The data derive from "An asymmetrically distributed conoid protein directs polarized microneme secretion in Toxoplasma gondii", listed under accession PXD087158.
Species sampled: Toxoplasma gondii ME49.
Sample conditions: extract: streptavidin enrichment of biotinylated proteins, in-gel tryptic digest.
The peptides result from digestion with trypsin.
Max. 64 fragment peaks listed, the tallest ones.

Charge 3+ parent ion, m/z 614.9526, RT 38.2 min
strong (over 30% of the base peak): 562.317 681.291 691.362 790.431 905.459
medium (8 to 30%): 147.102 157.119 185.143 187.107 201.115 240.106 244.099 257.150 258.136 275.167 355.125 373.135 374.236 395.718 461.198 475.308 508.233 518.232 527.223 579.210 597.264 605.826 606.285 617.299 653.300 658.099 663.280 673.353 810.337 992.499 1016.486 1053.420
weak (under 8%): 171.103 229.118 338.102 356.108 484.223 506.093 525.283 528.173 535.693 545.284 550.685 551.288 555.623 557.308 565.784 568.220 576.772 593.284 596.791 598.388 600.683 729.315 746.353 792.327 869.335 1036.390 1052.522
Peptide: LAM[+15.9949]EGYEQDVESTVQK
Confidence: 0.99
PTMs: oxidation on M3
Precursor error: +0.4 ppm
Share of listed intensity explained: 53%
Cleavages seen: 10 of 15
Protein: Acetyl-CoA carboxylase ACC1 (ACC1, S8FE00)
Taxon: Toxoplasma gondii
Neutral mass: 1841.836 Da
Order not fixed by the main ion series: L1-E4, S12-T13, Q15-K16
Peaks accounted for:
| m/z | ion |
|---|---|
| 229.12 | int VE |
| 275.17 | y2 |
| 355.13 | int EQD-H2O |
| 373.14 | int EQD |
| 374.24 | y3 |
| 395.72 | y7++ |
| 461.20 | b4 |
| 518.23 | b5 |
| 545.28 | y5-NH3 |
| 562.32 | y5 |
| 653.30 | a6 |
| 663.28 | b6-H2O |
| 673.35 | y6-H2O |
| 681.29 | b6 |
| 691.36 | y6 |
| 790.43 | y7 |
| 792.33 | b7-H2O |
| 810.34 | b7 |
| 905.46 | y8 |
| 1016.49 | y9-NH3 |
| 1036.39 | b9-NH3 |
| 1053.42 | b9 |